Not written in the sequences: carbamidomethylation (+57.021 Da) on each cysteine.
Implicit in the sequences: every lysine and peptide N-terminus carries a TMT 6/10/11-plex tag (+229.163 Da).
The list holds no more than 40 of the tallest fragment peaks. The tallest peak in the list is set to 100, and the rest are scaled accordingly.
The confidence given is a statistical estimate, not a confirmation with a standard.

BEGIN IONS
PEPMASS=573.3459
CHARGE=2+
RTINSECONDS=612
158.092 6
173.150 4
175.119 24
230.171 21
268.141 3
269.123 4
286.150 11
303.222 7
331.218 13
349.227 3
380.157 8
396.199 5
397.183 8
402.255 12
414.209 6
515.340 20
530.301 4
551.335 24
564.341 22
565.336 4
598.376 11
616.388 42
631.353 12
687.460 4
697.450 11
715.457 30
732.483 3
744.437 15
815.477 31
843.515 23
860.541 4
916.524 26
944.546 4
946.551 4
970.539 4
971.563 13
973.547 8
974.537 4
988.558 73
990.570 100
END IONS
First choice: TALTVQQR
ID confidence: secure
Mods: only the fixed ones
Calculated monoisotopic mass: 1144.6767 Da
Precursor mass error: +0.5 ppm
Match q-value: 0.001
Measured neutral mass: 1144.677 Da
Order taken from the database: none
Assignments:
  158.092 y1-NH3
  175.119 y1
  230.171 intact tag
  286.150 y2-NH3
  303.222 a1
  331.218 b1
  402.255 b2
  414.209 y3-NH3
  515.340 b3
  530.301 y4
  564.341 precursor-H2O 2+
  598.376 b4-H2O
  616.388 b4
  631.353 y5
  687.460 a5
  697.450 b5-H2O
  715.457 b5
  744.437 y6
  815.477 y7
  843.515 b6

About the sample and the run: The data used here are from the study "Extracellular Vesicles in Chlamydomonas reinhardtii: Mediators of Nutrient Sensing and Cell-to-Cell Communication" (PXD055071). Sample: Chlamydomonas reinhardtii. Recorded for this sample: material: extracellular vesicles from culture medium. Digestion enzyme: trypsin. The mass spectrometer used was Orbitrap Fusion, with HCD as the fragmentation method.